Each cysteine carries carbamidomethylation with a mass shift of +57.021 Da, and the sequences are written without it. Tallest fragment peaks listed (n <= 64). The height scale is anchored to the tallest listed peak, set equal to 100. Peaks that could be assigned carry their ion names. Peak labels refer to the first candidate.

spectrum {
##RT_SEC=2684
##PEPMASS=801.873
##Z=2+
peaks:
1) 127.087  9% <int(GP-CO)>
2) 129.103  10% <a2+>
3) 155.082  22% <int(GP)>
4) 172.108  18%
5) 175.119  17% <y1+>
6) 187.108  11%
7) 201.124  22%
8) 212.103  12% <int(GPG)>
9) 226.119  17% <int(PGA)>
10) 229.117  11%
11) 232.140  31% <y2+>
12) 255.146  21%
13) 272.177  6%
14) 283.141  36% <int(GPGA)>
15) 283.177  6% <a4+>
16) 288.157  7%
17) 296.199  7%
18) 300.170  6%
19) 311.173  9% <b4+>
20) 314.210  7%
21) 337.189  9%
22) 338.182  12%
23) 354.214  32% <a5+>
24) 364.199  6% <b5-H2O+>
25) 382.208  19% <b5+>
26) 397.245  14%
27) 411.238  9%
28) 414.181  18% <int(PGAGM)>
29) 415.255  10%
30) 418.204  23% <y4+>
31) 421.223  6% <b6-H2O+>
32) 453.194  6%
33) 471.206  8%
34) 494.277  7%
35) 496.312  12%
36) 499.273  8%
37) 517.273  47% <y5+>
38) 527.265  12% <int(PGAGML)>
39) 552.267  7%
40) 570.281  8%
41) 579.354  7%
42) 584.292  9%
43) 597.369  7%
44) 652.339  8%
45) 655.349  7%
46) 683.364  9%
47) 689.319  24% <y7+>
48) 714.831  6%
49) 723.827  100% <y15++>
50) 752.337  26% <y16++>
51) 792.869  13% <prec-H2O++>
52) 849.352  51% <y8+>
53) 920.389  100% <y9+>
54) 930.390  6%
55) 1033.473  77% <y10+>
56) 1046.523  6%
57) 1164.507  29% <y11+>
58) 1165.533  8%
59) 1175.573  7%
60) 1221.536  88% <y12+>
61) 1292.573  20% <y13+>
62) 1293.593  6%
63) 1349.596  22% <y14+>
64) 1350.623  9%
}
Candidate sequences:
1. VGPGAGMLACGDVGEGR, 0.99
PTMs: only the fixed ones; Molecular formula: C64H107N21O23S2; Monoisotopic mass: 1601.7290 Da; Matched intensity: 73%; Cleavages seen: 14 of 16; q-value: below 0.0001; Protein's organism: Myxococcus xanthus

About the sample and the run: Species sampled: Myxococcus xanthus DK 1622. Cells lysed in 2% SLS at 95 °C, reduced (TCEP), alkylated (iodoacetamide), acetone precipitated, trypsin digested, C18 desalted; nanoLC C18 120 min gradient on Q Exactive Plus, data-dependent MS/MS, label-free quantification (iBAQ). Sample conditions: strain: DK1622 derivative. The peptides come from proteins digested with trypsin.